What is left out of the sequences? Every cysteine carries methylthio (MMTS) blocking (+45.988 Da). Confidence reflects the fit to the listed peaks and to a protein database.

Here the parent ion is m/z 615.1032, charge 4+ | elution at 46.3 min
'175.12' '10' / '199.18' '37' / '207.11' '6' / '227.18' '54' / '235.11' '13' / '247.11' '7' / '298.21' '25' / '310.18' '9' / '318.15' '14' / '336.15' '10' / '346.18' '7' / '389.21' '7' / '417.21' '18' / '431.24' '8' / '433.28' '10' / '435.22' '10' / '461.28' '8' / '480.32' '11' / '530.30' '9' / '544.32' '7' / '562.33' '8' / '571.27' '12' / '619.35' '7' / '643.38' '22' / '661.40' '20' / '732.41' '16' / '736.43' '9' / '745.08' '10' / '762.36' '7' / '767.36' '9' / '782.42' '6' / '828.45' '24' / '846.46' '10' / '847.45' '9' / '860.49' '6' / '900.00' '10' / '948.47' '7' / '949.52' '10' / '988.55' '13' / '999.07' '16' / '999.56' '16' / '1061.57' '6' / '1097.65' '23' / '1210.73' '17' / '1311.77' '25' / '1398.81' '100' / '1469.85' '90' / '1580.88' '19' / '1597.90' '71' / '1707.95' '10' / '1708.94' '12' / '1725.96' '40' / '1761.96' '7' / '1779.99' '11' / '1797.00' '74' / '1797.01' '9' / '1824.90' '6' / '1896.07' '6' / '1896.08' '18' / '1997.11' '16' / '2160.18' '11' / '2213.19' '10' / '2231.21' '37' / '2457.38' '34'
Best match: LLAYTVAQQASTLLRPGEELKR - 99%
Error: +3.5 ppm
Share of listed intensity explained: 79%
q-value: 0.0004
Protein match: Roadblock/LAMTOR2 domain-containing protein (Tb04.5D20.660, Q57US4)
Protein's organism: Trypanosoma brucei
Measured neutral mass: 2456.384 Da
Stretches of unproven order: L14-R15, P16-K21
Interpreted peaks:
y1 175.12
y7 828.45
y9 1097.65
y10 1210.73
y11 1311.77
y12 1398.81
y13 1469.85
y14 1597.90
y15 1725.96
y16 1797.00
y17 1896.07
y18 1997.11
y18^2 999.07
y19 2160.18
y20 2231.21
b2 227.18
b3 298.21
b4 461.28
b5 562.33
b6 661.40
b8 860.49
b9 988.55
y14-NH3 1580.88
y15-H2O 1707.95
y16-NH3 1779.99
y20-H2O 2213.19
b5-H2O 544.32
b6-H2O 643.38
a2 199.18
a4 433.28
prec 2457.38
int AY-CO 207.11
int AY 235.11
int AYT-H2O 318.15
int AYT 336.15
int AYTV 435.22
y18^2 M+1 999.56
y15-H2O M+1 1708.94

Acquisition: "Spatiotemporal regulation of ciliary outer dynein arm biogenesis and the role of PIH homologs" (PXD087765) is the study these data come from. Biological source: Trypanosoma brucei. Experimental condition: genotype: PIH1D1 RNAi knockdown. The digest was prepared with trypsin. The spectra were recorded on TripleTOF 5600.